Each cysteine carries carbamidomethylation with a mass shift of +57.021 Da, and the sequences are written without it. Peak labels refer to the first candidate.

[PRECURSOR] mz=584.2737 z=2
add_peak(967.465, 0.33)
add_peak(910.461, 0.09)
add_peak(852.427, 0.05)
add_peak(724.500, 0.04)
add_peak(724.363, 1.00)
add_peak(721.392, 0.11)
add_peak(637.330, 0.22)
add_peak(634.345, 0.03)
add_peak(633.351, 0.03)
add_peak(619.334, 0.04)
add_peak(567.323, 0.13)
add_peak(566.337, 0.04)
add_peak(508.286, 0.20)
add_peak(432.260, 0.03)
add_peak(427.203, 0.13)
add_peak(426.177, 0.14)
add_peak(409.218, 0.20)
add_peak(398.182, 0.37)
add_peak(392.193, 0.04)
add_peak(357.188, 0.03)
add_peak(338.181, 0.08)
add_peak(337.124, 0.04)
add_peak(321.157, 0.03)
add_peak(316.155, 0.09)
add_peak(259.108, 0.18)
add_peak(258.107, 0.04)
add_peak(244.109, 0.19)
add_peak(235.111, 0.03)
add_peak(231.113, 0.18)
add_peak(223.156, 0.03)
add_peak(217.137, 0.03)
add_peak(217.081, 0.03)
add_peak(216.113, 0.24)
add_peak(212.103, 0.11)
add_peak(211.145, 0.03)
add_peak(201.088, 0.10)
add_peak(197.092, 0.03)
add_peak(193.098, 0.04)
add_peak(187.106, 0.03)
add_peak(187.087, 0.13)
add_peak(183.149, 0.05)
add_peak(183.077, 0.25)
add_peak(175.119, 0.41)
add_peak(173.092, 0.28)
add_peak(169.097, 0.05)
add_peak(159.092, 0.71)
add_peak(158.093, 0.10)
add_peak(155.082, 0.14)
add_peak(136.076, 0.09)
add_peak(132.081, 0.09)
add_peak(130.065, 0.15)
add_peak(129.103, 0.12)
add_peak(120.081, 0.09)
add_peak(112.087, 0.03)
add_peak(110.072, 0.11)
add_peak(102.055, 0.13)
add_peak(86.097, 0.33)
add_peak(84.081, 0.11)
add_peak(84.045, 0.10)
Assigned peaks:
175.119  y1
338.181  y2
409.218  y3
508.286  y4
637.330  y5
724.363  y6
967.465  y8
201.088  b2
258.107  b3
158.093  y1-17
321.157  y2-17
392.193  y3-17
183.077  b2-18
426.177  b4-18
102.055  a1
173.092  a2
216.113  GW-28 internal
217.081  SE internal
244.109  GW internal
84.045  imm. E-18
112.087  imm. R-17
136.076  imm. Y
159.092  imm. W
Proposed peptides:
1) EAGWSEVAYR, probability 99%
PTMs: none
Elemental formula: C52H74N14O17
Calculated mass: 1166.5356 Da
Mass error: -2.4 ppm
Matched intensity: 60%
Bond coverage: 8 of 9
Stretches of unproven order: E1-A2

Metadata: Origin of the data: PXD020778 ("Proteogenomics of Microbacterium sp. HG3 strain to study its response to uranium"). The biological source of the sample is Microbacterium sp. Recorded for this sample: strain: HG3. Digestion: trypsin. The measurements were made on Q Exactive HF.